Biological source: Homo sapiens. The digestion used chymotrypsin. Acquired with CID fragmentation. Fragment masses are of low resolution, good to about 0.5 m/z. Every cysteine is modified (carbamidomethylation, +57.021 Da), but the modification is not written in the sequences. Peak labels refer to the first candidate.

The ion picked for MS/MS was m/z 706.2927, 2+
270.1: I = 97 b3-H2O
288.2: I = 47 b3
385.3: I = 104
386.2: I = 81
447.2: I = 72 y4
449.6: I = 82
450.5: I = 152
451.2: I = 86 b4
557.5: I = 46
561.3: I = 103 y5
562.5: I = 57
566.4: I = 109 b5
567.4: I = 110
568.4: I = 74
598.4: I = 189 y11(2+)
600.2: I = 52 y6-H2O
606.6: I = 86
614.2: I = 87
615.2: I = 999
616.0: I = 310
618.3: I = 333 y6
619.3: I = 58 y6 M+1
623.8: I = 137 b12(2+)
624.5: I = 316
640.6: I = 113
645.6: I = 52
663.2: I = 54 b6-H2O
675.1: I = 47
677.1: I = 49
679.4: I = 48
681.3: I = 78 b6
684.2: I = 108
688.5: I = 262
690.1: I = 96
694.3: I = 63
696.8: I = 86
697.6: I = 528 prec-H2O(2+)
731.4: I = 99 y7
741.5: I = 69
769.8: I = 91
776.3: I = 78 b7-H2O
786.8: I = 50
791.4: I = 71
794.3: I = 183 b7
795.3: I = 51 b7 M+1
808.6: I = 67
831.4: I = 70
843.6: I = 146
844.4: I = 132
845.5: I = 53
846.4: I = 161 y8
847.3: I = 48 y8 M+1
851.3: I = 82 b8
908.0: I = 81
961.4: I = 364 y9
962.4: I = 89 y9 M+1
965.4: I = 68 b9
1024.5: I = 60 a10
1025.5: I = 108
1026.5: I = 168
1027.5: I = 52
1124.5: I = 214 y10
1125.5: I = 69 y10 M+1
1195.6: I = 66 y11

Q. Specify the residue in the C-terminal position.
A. Residue: phenylalanine (F).

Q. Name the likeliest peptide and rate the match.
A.
- DTAYDDLGNSGHF - firm, 99%

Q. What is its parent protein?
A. Dipeptidyl peptidase 1 (CTSC, P53634), residues 72 to 84.

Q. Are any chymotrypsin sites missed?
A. 2 (after Y4 and L7).

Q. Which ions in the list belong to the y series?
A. y4, y5, y6, y7, y8, y9, y10 and y11.